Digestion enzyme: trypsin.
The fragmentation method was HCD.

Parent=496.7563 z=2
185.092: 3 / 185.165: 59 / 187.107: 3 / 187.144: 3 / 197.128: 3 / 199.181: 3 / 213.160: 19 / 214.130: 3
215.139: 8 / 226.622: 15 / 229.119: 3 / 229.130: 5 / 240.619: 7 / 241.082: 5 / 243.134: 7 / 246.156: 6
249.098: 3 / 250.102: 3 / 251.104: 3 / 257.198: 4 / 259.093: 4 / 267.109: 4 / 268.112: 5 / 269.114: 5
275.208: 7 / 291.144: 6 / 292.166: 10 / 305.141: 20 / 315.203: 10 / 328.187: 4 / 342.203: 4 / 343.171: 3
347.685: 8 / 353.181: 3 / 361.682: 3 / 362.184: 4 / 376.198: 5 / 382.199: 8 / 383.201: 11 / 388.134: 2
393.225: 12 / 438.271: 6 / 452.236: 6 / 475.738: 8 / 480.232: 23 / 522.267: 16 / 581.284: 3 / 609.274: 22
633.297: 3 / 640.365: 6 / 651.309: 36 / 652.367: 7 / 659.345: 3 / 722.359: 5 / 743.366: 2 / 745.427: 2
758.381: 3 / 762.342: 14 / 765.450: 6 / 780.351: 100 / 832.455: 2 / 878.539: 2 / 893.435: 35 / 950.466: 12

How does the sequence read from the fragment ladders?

The precursor m/z of 496.7563 at charge 2+ translates to a neutral mass of 991.498 Da.

y series read C-terminus first; origin at water plus a proton (19.018):
y2 246.156: +227.138 = maybe A + R, or L/I + N, or Q + V; order not shown
y3 393.225: +147.069 = F
y4 522.267: +129.042 = E
y5 651.309: +129.042 = E
y6 780.351: +129.042 = E
y7 893.435: +113.084 = L/I
Beyond the last y ion, up to the whole peptide (MH+): 99.07 = V

b ions: N-terminus first, starting mass one proton (1.007):
b2 213.160: +212.153 = maybe L/I + V; order not shown
b3 342.203: +129.043 = E

These steps get as far as VLEEEF<gap 227.138>, leaving the gaps open. L is written for L/I.

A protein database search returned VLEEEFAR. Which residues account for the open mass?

Gap 227.138 -> AR (227.138)
Calculated mass 991.497 Da; observed 991.498 Da.

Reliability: 0.99
Fragment matches:
- 185.165: a2
- 213.160: b2
- 215.139: int(LE-CO)
- 229.130: y2-NH3
- 241.082: int(EE-H2O)
- 243.134: int(LE)
- 246.156: y2
- 259.093: int(EE)
- 342.203: b3
- 376.198: y3-NH3
- 388.134: int(EEE)
- 393.225: y3
- 522.267: y4
- 633.297: y5-H2O
- 651.309: y5
- 762.342: y6-H2O
- 780.351: y6
- 893.435: y7